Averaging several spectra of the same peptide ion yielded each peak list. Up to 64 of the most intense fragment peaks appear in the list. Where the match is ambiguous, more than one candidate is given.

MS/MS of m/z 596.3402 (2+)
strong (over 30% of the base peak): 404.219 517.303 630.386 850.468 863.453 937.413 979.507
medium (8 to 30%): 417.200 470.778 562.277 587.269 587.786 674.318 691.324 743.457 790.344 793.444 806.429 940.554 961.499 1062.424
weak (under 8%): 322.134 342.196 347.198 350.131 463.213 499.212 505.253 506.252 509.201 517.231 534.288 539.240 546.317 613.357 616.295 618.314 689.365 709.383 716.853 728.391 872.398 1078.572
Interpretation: LVEGYLLGATR
Match confidence: secure, 99%
Modified residues: none; Monoisotopic mass: 1190.6659 Da
Peaks accounted for:
* 342.196 = b3
* 347.198 = y3
* 350.131 = int EGY
* 404.219 = y4
* 463.213 = int EGYL
* 517.303 = y5
* 534.288 = a5
* 562.277 = b5
* 613.357 = y6-NH3
* 630.386 = y6
* 793.444 = y7
* 850.468 = y8
* 961.499 = y9-H2O
* 979.507 = y9
* 1078.572 = y10

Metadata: The sample was prepared from Zea mays. Fragmentation used: CID.